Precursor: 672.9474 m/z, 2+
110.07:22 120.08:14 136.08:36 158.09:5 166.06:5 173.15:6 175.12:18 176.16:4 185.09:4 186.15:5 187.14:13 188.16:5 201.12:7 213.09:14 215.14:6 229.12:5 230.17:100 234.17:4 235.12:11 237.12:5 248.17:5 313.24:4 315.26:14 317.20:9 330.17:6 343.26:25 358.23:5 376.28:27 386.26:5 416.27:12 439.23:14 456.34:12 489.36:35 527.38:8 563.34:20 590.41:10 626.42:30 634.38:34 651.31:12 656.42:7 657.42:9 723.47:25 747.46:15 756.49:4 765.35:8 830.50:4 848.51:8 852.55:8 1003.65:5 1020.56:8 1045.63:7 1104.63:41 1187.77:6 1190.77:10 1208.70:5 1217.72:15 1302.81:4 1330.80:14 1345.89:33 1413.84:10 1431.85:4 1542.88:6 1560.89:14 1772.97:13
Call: [TMT6plex]-LLAEVTLK[TMT6plex]
How sure: 0.99
Mods: a TMT 6/10/11-plex tag on the N-terminus and a TMT 6/10/11-plex tag on K8 | Elemental formula: C57[13C]8H115N11[15N]2O16 | Calculated monoisotopic mass: 1343.8794 Da | Intensity explained: 28% | Bonds covered: 7 of 7 | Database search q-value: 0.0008 | Source protein: Phenylalanine--tRNA ligase alpha subunit (FARSA, Q9Y285) | Residues: 164-171 | Taxon: Homo sapiens | Observed mass: 1343.880 Da | Residues the ladder does not order: none
Peak annotations:
110.07 22 ?
120.08 14 ?
136.08 36 ?
158.09 5 ?
166.06 5 ?
173.15 6 ?
175.12 18 ?
176.16 4 ?
185.09 4 ?
186.15 5 ?
187.14 13 ?
188.16 5 ?
201.12 7 ?
213.09 14 ?
215.14 6 ?
229.12 5 ?
230.17 100 tag ion
234.17 4 ?
235.12 11 ?
237.12 5 ?
248.17 5 ?
313.24 4 ?
315.26 14 a1
317.20 9 ?
330.17 6 ?
343.26 25 b1
358.23 5 ?
376.28 27 y1
386.26 5 ?
416.27 12 ?
439.23 14 ?
456.34 12 b2
489.36 35 y2
527.38 8 b3
563.34 20 ?
590.41 10 y3
626.42 30 ?
634.38 34 ?
651.31 12 ?
656.42 7 b4
657.42 9 ?
723.47 25 ?
747.46 15 ?
756.49 4 ?
765.35 8 ?
830.50 4 ?
848.51 8 ?
852.55 8 ?
1003.65 5 ?
1020.56 8 ?
1045.63 7 ?
1104.63 41 ?
1187.77 6 ?
1190.77 10 ?
1208.70 5 ?
1217.72 15 ?
1302.81 4 ?
1330.80 14 ?
1345.89 33 ?
1413.84 10 ?
1431.85 4 ?
1542.88 6 ?
1560.89 14 ?
1772.97 13 ?

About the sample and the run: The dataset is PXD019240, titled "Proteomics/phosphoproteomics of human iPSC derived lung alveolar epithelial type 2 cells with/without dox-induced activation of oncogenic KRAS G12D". Sample organism: Homo sapiens. Conditions of this sample: strain: iPSC line with NKX2-1 GFP and SFTPC tdTomato reporters; material: iPSC-derived alveolar epithelial type 2 cells; genotype: doxycycline-inducible KRAS G12D in AAVS1; extract: whole proteome; tmt mix: doxycycline vs vehicle. For digestion, trypsin was used. Tandem mass spectra were obtained on Q Exactive HF-X. Note that fragments of known charge are reported as if singly charged.